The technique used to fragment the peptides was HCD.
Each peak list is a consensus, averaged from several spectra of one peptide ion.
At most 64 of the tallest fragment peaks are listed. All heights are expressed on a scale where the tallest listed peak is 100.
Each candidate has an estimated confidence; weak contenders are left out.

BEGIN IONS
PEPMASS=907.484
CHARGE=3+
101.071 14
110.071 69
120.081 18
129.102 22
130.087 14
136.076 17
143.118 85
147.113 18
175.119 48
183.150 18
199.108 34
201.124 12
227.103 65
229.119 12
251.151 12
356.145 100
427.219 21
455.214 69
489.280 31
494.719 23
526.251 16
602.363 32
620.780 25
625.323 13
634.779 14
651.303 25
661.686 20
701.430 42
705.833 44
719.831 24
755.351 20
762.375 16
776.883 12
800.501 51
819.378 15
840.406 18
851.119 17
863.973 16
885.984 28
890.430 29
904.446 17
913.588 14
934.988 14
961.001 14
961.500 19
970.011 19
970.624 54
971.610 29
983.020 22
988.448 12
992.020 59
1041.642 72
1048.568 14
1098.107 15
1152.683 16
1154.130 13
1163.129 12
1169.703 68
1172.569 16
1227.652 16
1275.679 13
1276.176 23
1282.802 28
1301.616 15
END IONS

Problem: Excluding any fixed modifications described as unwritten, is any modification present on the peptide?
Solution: Modified: yes (a potassium ion in place of a proton on D9).

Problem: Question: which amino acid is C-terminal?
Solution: R, arginine.

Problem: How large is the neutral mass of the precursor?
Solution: 2719.430 Da; that is (m/z − 1.00728) times 3.

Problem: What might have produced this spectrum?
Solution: GLPEEVIPDLAEHLQAGIVVLGTVGR + a potassium ion in place of a proton (+37.956 Da) (site open) (confidence 0.99)

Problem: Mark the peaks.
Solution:
356.145	internal PEE
143.118	a2
1041.642	y11
110.071	imm(H)
455.214	internal PEEV
1169.703	y12
227.103	internal PE
992.020	y19++
970.624	y10
800.501	y8
175.119	y1
701.430	y7
199.108	internal PE-CO
602.363	y6
489.280	y5
1282.802	y13
719.831	b13++
1276.176	y24++ isotope
983.020	y19-H2O++
961.500	b18++ isotope
840.406	b15++
904.446	b17++
526.251	b5
1172.569	b11
1152.683	y12-NH3
1098.107	y21++
1301.616	b12
101.071	imm(Q)
961.001	b18++
913.588	y9
934.988	y18-NH3++
1048.568	y20++
625.323	b6
1275.679	y24++
1154.130	y22-NH3++
201.124	internal TV
988.448	b9
251.151	internal HL
229.119	internal EV

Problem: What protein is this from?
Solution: Universal stress protein E (uspE, P0AAC0), residues 248 to 273.